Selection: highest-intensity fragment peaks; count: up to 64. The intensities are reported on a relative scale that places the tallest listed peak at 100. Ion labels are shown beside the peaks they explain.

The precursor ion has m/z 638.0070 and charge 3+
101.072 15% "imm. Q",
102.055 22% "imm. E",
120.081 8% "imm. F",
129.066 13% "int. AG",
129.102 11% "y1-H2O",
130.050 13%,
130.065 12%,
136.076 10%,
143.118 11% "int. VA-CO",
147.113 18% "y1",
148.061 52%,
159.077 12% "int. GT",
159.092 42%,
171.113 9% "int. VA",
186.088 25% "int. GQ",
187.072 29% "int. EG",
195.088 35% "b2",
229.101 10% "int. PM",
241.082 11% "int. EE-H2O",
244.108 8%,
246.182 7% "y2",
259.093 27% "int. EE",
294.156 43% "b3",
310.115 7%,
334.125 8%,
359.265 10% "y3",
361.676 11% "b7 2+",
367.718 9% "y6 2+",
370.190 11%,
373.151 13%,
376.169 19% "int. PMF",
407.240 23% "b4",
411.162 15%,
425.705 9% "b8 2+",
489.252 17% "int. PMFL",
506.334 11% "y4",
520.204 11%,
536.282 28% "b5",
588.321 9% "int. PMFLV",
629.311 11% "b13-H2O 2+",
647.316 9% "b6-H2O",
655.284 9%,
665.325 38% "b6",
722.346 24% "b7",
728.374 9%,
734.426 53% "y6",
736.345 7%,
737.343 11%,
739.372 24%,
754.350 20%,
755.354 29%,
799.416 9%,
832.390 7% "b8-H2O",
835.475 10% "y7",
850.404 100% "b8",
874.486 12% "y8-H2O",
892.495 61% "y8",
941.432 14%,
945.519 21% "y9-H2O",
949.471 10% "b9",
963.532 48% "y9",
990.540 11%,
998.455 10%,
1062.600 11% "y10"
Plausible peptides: {"GHVIEEGQVAGTPMFLVK": 0.99}
Formula: C86H138N22O25S
Mass error: +3.5 ppm
Intensity explained: 71%
Protein: Translation elongation factor 2-like (LOC116294198, A0A6P8HY58)
Location: 751-768
Order not fixed by the main ion series: G1-H2, P13-M14

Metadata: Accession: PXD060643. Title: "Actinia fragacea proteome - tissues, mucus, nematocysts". Sample from Actinia fragacea. Conditions of this sample: extract: SDT buffer protein extract, trypsin digest. Digest: trypsin. The instrument in this experiment was Q Exactive HF; ions were fragmented by HCD.